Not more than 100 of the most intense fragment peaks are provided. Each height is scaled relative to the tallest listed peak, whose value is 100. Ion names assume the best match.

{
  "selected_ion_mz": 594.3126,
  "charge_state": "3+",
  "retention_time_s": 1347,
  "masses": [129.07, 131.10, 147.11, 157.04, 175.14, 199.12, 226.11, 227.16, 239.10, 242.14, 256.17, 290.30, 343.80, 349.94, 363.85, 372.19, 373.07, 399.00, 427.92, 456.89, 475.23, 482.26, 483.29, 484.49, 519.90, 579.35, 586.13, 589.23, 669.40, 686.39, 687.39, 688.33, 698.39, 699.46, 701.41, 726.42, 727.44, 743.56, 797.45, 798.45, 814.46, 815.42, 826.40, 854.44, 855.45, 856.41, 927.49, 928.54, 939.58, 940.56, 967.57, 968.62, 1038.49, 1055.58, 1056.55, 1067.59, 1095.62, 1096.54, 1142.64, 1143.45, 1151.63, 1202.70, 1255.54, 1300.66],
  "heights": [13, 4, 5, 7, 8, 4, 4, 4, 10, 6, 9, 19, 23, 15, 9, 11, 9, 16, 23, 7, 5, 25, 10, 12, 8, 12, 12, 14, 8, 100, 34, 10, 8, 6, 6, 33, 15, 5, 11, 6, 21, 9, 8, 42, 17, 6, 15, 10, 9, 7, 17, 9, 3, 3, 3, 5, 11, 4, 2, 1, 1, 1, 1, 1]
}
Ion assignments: y1 (175.14) | y3 (475.23) | y4 (589.23) | y5 (686.39) | y5^2 (343.80) | y6 (814.46) | y7 (927.49) | y8 (1055.58) | y9 (1202.70) | b2 (256.17) | b2^2 (129.07) | b4 (482.26) | b4^2 (242.14) | b5 (579.35) | b5^2 (290.30) | b6 (726.42) | b6^2 (363.85) | b7 (854.44) | b7^2 (427.92) | b8 (967.57) | b8^2 (484.49) | b9 (1095.62) | y1-H2O (157.04) | y5-NH3 (669.40) | y6-NH3 (797.45) | y8-NH3 (1038.49) | b2-NH3 (239.10) | a6 (698.39) | b4 M+1 (483.29) | y5 M+1 (687.39) | b6 M+1 (727.44) | y6-NH3 M+1 (798.45) | y6 M+1 (815.42) | b7 M+1 (855.45) | y7 M+1 (928.54) | b8 M+1 (968.62) | y8 M+1 (1056.55) | b9 M+1 (1096.54)
Peptide call: VRPEPFQLQPNHYR
ID confidence: 99%
Formula: C81H121N25O21
Explained intensity: 78%
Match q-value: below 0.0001
Order not shown by the fragments: V1-R2, P3-E4, H12-Y13

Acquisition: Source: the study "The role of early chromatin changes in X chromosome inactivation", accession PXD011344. Species of origin: Mus musculus. Digested with trypsin. Tandem mass spectra were obtained on Orbitrap Fusion by means of HCD fragmentation. Low-resolution MS/MS; allow 0.5 m/z on fragment masses.